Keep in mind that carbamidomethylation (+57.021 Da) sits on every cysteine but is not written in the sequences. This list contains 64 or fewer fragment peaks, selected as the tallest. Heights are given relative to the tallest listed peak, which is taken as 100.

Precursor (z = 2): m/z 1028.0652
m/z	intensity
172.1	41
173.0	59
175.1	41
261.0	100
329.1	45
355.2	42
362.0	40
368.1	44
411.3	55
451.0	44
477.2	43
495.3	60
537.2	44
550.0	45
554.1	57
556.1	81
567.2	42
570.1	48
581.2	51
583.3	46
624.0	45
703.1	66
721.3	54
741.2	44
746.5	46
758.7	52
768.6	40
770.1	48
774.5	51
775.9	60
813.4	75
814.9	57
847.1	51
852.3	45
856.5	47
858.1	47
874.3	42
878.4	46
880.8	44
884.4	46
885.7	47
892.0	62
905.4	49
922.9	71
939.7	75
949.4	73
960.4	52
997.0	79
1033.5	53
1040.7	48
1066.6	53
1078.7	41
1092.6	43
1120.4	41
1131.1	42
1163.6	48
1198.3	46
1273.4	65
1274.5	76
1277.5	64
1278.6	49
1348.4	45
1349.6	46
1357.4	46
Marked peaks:
175.1 y1
451.0 y3
477.2 b5-H2O
495.3 b5
878.4 y7
949.4 y8
1078.7 y9
1277.5 y11
1278.6 y11 M+1
1348.4 y12
1349.6 y12 M+1
Suggested sequence: INPAVLVAAQEAGIQEIYR (fairly high, 90%)
PTMs: none; Elemental formula: C92H151N25O28; Monoisotopic mass: 2054.1160 Da; Matched intensity: 17%; Bond coverage: 8 of 18; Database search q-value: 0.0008; Stretches of unproven order: I1-V5, L6-V7, A9-Q10, G13-E16, I17-Y18

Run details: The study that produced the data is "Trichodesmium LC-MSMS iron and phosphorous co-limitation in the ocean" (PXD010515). Sample origin: Trichodesmium erythraeum IMS101. Sample conditions: strain: IMS101. The protease here was trypsin. Mass spectrometer: Orbitrap Fusion. Fragment masses are of low resolution, good to about 0.5 m/z.